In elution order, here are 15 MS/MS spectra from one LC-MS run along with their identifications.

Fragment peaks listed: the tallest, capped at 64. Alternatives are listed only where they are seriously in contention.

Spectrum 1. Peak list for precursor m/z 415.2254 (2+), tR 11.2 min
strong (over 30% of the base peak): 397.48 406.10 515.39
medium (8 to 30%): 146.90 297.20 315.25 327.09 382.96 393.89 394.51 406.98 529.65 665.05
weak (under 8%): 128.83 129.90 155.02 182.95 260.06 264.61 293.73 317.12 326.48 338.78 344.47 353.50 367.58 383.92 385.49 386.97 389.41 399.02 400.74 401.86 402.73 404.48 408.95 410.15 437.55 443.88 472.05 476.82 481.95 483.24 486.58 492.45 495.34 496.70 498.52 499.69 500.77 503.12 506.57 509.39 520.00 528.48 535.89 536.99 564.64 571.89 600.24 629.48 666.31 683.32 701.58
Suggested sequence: EANPTGIK, very likely
Ions assigned: 146.90 [y1], 260.06 [y2], 297.20 [b3-18], 315.25 [b3 or y6(2+)], 317.12 [y3], 406.10 [prec-18(2+)], 515.39 [y5], 666.31 [b7-17]

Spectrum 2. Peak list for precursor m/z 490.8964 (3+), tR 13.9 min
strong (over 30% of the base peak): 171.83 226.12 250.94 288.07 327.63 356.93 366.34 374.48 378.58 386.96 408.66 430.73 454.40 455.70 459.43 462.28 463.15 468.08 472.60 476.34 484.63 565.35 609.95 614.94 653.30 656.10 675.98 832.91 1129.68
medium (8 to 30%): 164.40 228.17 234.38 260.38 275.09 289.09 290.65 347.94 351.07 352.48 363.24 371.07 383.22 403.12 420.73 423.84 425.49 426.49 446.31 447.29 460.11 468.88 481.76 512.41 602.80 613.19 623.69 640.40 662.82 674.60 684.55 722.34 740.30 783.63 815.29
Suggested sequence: SHEEGISPGDVSEK, near certain
Ions assigned: 363.24 [y3], 366.34 [y7(2+)], 371.07 [b7(2+)], 462.28 [y4], 623.69 [y12(2+)], 653.30 [b6], 662.82 [b13(2+)], 722.34 [b7-18], 740.30 [b7]

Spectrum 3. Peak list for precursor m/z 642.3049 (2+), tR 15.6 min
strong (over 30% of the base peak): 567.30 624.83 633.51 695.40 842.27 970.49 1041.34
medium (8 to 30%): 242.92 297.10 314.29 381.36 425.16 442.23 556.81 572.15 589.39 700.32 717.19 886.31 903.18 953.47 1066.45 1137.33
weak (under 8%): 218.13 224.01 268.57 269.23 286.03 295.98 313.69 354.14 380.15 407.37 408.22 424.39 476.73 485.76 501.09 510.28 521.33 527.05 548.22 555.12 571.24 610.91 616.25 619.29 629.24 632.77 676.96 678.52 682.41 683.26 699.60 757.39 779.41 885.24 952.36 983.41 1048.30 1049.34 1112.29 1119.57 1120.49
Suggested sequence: GNAAQFQGEYAK, near certain
Ions assigned: 218.13 [y2], 242.92 [b3], 286.03 [a4], 297.10 [b4-17], 314.29 [b4], 381.36 [y3], 425.16 [b5-17], 442.23 [b5], 485.76 [y8(2+)], 510.28 [y4], 521.33 [y9(2+)], 556.81 [y10(2+)], 567.30 [y5], 571.24 [b6-18], 572.15 [b6-17], 589.39 [b6], 633.51 [prec-18(2+)], 695.40 [y6], 700.32 [b7-17], 717.19 [b7], 757.39 [b8-17], 842.27 [y7], 885.24 [b9-18], 886.31 [b9-17], 903.18 [b9], 952.36 [y8-18], 953.47 [y8-17], 970.49 [y8], 1041.34 [y9], 1049.34 [b10-17], 1066.45 [b10], 1119.57 [b11-18], 1120.49 [b11-17], 1137.33 [b11]

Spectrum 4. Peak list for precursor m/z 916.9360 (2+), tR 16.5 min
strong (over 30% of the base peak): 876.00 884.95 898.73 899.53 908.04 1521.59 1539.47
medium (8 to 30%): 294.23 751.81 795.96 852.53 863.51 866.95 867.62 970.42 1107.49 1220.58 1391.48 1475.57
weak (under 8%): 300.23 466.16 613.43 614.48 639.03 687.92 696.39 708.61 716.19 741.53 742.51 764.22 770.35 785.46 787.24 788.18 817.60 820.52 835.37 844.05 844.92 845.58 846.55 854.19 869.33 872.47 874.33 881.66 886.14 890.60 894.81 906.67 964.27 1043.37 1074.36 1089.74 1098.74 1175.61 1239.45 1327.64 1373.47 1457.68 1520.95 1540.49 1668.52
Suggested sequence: ELAQGNLHTQM[+15.9949]QGDFK, near certain
Ions assigned: 294.23 [y2], 466.16 [y4], 613.43 [b6], 696.39 [y12(2+)], 751.81 [y13-18(2+) or y13-17(2+)], 795.96 [y14(2+)], 852.53 [y15(2+)], 863.51 [b8], 869.33 [y7], 908.04 [prec-18(2+)], 970.42 [y8], 1107.49 [y9], 1220.58 [y10], 1239.45 [b11], 1391.48 [y12], 1521.59 [b14-18]

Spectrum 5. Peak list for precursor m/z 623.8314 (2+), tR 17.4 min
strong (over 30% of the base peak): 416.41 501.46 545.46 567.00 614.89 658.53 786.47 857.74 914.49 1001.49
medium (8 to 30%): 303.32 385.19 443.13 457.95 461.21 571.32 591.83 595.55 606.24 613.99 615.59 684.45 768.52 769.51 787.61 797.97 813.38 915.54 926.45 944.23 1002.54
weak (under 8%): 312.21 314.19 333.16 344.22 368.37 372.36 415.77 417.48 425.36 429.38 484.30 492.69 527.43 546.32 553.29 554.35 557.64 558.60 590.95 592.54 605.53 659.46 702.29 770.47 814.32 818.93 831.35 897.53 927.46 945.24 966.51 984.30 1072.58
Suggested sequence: GGMSGAQLEIKR, near certain
Ions assigned: 303.32 [y2], 333.16 [b4], 372.36 [b5-18], 416.41 [y3], 417.48 [y3 iso1], 429.38 [y7(2+)], 443.13 [b6-18], 457.95 [y8(2+)], 461.21 [b6], 501.46 [y9(2+)], 527.43 [y4-18], 545.46 [y4], 546.32 [y4 iso1], 567.00 [y10(2+)], 571.32 [b7-18], 595.55 [y11(2+)], 614.89 [prec-18(2+)], 658.53 [y5], 659.46 [y5 iso1], 684.45 [b8-18], 702.29 [b8], 768.52 [y6-18], 769.51 [y6-17], 770.47 [y6-17 iso1], 786.47 [y6], 787.61 [y6 iso1], 813.38 [b9-18], 831.35 [b9], 857.74 [y7], 897.53 [y8-17], 914.49 [y8], 915.54 [y8 iso1], 926.45 [b10-18], 1001.49 [y9], 1002.54 [y9 iso1], 1072.58 [b11]

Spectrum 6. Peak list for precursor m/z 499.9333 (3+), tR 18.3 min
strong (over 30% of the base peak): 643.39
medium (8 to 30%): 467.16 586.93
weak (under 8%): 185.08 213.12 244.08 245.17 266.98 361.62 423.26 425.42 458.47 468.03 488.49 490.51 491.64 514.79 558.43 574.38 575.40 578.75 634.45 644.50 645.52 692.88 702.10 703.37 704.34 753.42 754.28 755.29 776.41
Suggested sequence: IVIGSGSC[+57.0215]GIAAGAHK, very likely
Ions assigned: 185.08 [a2], 213.12 [b2], 558.43 [y12(2+)], 586.93 [y13(2+)], 634.45 [y14-18(2+)], 643.39 [y14(2+)], 692.88 [y15(2+)]

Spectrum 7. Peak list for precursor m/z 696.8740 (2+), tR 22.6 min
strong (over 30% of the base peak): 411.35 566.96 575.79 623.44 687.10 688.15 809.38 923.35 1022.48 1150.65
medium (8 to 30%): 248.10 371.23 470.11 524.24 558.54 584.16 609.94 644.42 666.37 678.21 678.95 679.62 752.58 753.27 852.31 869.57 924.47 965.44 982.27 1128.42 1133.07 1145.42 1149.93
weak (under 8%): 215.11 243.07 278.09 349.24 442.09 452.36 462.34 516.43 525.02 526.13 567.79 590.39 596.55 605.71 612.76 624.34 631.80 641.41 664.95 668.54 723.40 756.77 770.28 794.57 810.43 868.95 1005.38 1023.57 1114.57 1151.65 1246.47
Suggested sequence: LEQVNGEVLYTK, near certain
Ions assigned: 215.11 [a2], 243.07 [b2], 248.10 [y2], 371.23 [b3], 411.35 [y3], 442.09 [a4], 452.36 [b4-18], 462.34 [y8(2+)], 470.11 [b4], 524.24 [y4], 575.79 [y10(2+)], 584.16 [b5], 623.44 [y5], 641.41 [b6], 688.15 [prec-18(2+)], 752.58 [y6], 753.27 [b7-17], 770.28 [b7], 809.38 [y7], 810.43 [y7 iso1], 852.31 [b8-17], 869.57 [b8], 923.35 [y8], 924.47 [y8 iso1], 965.44 [b9-17], 982.27 [b9], 1005.38 [y9-17], 1022.48 [y9], 1023.57 [y9 iso1], 1128.42 [b10-17], 1145.42 [b10], 1150.65 [y10], 1151.65 [y10 iso1], 1246.47 [b11]

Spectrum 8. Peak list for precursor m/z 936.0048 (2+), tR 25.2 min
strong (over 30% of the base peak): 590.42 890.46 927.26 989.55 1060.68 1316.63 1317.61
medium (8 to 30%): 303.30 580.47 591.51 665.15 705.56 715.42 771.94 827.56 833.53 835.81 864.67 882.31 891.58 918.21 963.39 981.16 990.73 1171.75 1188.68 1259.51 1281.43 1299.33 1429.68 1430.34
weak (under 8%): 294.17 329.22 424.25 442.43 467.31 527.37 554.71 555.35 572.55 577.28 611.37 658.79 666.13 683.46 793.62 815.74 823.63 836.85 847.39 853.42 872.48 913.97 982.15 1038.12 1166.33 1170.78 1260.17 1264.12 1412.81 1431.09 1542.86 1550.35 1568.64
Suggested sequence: SLQILGAQAVGQDGTEKR, near certain
Ions assigned: 303.30 [y2], 329.22 [b3], 424.25 [b4-18], 442.43 [b4], 527.37 [a5], 555.35 [b5], 590.42 [y5], 591.51 [y5 iso1], 658.79 [y13(2+)], 683.46 [b7], 705.56 [y6], 715.42 [y14(2+)], 771.94 [y15(2+)], 793.62 [b8-18], 833.53 [y7], 835.81 [y16(2+)], 864.67 [b9-18], 872.48 [y8-18], 882.31 [b9], 890.46 [y8], 891.58 [y8 iso1], 927.26 [prec-18(2+)], 989.55 [y9], 990.73 [y9 iso1], 1060.68 [y10], 1170.78 [y11-18], 1171.75 [y11-17], 1188.68 [y11], 1259.51 [y12], 1316.63 [y13], 1317.61 [y13 iso1], 1412.81 [y14-17], 1429.68 [y14], 1542.86 [y15], 1568.64 [b16]

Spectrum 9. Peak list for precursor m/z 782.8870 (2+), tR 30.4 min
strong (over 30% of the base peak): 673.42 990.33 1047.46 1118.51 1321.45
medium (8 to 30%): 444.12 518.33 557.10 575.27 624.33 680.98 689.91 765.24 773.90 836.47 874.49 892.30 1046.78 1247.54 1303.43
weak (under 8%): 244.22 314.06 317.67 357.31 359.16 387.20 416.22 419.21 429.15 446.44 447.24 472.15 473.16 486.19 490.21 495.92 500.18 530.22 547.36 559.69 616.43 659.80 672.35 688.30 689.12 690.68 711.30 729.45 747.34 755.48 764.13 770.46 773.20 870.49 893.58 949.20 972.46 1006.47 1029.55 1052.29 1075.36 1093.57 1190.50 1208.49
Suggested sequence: GFLEAGPGYGGSDLPK, near certain
Ions assigned: 244.22 [y2], 357.31 [y3], 419.21 [a4], 429.15 [b4-18], 447.24 [b4], 472.15 [y4], 490.21 [a5], 495.92 [y10(2+)], 500.18 [b5-18], 518.33 [b5], 547.36 [a6], 557.10 [b6-18], 575.27 [b6], 616.43 [y6], 624.33 [y13(2+)], 672.35 [b7], 673.42 [y7], 680.98 [y14(2+)], 711.30 [b8-18], 729.45 [b8], 773.90 [prec-18(2+)], 836.47 [y8], 874.49 [b9-18], 892.30 [b9], 893.58 [y9], 972.46 [y10-18], 990.33 [y10], 1006.47 [b11], 1029.55 [y11-18], 1047.46 [y11], 1075.36 [b12-18], 1093.57 [b12], 1118.51 [y12], 1190.50 [b13-18], 1208.49 [b13], 1247.54 [y13], 1303.43 [b14-18], 1321.45 [b14]

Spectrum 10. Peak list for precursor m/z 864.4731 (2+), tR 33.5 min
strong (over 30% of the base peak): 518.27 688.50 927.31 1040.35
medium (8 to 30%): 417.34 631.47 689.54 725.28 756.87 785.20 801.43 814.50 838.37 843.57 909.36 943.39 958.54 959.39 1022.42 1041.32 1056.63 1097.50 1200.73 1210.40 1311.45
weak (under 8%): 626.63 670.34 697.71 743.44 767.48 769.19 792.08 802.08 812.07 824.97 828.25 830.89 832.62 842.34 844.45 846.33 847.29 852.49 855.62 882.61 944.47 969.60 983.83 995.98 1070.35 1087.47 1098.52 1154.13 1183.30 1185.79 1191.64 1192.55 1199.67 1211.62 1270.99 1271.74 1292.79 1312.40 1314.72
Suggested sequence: IGATAEEIAAIGITNQR, near certain
Ions assigned: 417.34 [y3], 518.27 [y4], 631.47 [y5], 670.34 [y6-18], 688.50 [y6], 689.54 [y6 iso1], 785.20 [b8], 801.43 [y7], 838.37 [b9-18], 909.36 [b10-18], 927.31 [b10], 943.39 [y9], 944.47 [y9 iso1], 1022.42 [b11-18], 1040.35 [b11], 1041.32 [b11 iso1], 1056.63 [y10], 1097.50 [b12], 1098.52 [b12 iso1], 1210.40 [b13], 1311.45 [b14], 1312.40 [b14 iso1], 1314.72 [y12]

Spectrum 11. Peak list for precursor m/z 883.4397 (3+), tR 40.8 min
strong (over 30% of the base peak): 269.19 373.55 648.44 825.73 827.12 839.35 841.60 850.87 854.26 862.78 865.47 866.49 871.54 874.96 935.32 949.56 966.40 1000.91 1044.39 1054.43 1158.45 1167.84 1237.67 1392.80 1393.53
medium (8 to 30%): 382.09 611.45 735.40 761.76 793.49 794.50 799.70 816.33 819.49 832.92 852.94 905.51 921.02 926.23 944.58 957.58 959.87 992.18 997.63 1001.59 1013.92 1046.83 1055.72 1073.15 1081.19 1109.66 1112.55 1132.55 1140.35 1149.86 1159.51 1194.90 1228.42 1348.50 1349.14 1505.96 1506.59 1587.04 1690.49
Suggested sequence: YTTEGASHVGAIIDGNLSTLSEVASR, very likely
Ions assigned: 648.44 [y6], 819.49 [a8], 841.60 [b17-18(2+)], 850.87 [b17(2+)], 862.78 [y8], 944.58 [b19(2+)], 949.56 [y9], 992.18 [b20-18(2+)], 1000.91 [b20(2+)], 1013.92 [y20(2+)], 1044.39 [b21(2+)], 1149.86 [b23-18(2+)], 1158.45 [b23(2+)], 1237.67 [b25(2+)], 1587.04 [b16]

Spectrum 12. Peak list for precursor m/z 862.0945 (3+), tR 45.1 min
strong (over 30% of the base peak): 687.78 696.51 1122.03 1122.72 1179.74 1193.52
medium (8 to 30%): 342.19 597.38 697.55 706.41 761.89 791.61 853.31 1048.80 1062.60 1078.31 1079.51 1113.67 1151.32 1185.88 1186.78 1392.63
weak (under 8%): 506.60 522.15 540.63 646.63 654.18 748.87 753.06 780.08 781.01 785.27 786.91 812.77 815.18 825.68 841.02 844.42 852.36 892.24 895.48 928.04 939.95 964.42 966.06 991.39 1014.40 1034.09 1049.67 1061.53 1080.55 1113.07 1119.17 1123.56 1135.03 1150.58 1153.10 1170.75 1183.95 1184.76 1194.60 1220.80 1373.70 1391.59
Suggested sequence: LLDPPLHEFMPNTDEEFEVLAK, very likely
Ions assigned: 342.19 [b3], 597.38 [b10(2+)], 687.78 [y12-18(2+) or y12-17(2+)], 696.51 [y12(2+)], 706.41 [y6], 761.89 [y13(2+)], 939.95 [b16(2+)], 964.42 [y8], 1061.53 [y9-18], 1062.60 [b9], 1078.31 [b18(2+)], 1079.51 [y9], 1080.55 [y9 iso1], 1113.07 [y19-18(2+)], 1122.03 [y19(2+)], 1179.74 [y20(2+)], 1183.95 [b20(2+)], 1193.52 [b10], 1194.60 [b10 iso1], 1391.59 [y12]

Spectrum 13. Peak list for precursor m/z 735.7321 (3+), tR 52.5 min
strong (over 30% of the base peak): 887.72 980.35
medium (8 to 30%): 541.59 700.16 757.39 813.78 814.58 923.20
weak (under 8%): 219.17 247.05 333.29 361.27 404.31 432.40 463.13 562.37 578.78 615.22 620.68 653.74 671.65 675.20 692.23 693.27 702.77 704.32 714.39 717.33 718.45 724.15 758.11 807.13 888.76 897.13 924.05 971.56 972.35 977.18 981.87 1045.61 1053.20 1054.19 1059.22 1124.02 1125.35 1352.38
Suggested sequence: VFNAFLDGLFGPVNLNPDKK, near certain
Ions assigned: 219.17 [a2], 247.05 [b2], 432.40 [b4], 541.59 [y10(2+)], 615.22 [y11(2+)], 653.74 [y18(3+)], 692.23 [b6], 693.27 [b6 iso1], 700.16 [y13(2+)], 757.39 [y14(2+)], 813.78 [y15(2+)], 887.72 [y16(2+)], 923.20 [y17(2+)], 980.35 [y18(2+)]

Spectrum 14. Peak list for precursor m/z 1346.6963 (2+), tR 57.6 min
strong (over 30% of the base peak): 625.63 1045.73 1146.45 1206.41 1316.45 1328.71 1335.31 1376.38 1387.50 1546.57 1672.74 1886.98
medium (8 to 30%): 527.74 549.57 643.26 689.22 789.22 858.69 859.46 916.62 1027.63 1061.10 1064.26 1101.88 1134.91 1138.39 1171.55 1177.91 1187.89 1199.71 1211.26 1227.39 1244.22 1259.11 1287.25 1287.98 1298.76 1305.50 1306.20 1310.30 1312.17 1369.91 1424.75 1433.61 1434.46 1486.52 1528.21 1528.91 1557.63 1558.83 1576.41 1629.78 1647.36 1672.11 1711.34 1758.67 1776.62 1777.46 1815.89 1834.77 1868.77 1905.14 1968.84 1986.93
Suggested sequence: SLTDLIYAGSNAVAGLTEGAVNDAIEK, near certain
Ions assigned: 643.26 [b6], 689.22 [y6], 1138.39 [y23(2+)], 1146.45 [y11], 1206.41 [b12], 1305.50 [b13], 1316.45 [y13], 1376.38 [b14], 1387.50 [y14], 1433.61 [b15], 1434.46 [b15 iso1], 1486.52 [y15], 1546.57 [b16], 1557.63 [y16], 1629.78 [b17-18], 1758.67 [y18], 1776.62 [b18], 1777.46 [b18 iso1], 1815.89 [y19 or b19-18], 1868.77 [y20-18], 1886.98 [y20], 1986.93 [b21-17]

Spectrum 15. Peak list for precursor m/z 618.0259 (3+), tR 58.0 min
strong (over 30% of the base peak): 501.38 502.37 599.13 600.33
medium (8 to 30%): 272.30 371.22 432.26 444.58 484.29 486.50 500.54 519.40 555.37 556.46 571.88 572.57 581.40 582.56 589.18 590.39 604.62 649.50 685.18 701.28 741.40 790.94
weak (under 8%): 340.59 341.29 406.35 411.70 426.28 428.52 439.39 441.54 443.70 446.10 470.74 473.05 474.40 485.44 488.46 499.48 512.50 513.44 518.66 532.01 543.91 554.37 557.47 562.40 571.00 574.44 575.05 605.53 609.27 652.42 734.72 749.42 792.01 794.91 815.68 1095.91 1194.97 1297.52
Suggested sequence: SNAIDVIVIDSVAALVPR, very likely
Ions assigned: 272.30 [y2], 371.22 [y3], 484.29 [y4], 501.38 [b5], 555.37 [y5], 600.33 [b6], 649.50 [b13(2+)], 685.18 [b14(2+)], 741.40 [b15(2+)], 790.94 [b16(2+) or y15(2+)], 1297.52 [b13]

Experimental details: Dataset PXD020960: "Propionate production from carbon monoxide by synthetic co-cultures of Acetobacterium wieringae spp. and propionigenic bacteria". The study covers Acetobacterium wieringae and Anaerotignum neopropionicum DSM 3847. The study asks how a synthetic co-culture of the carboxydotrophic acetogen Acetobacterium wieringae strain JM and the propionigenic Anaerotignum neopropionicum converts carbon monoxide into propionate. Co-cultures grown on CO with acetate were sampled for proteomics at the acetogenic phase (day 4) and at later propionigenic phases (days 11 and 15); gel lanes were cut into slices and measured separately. Sample conditions: strain: Acetobacterium wieringae strain JM + Anaerotignum neopropionicum DSM 3847; material: cell pellet; treatment: carbon monoxide with 20 mM acetate; medium: basal medium with 1 mM formate, 0.1 g/L yeast extract, 20 mM acetate, CO/N2/CO2 (50:30:20) headspace; time: day 4; extract: SDS lysate, in-gel trypsin digest; fraction: gel slice 1. Digestion: trypsin. The spectra come from LTQ Orbitrap, and fragmentation was by CID. Low-resolution MS/MS; allow 0.5 m/z on fragment masses.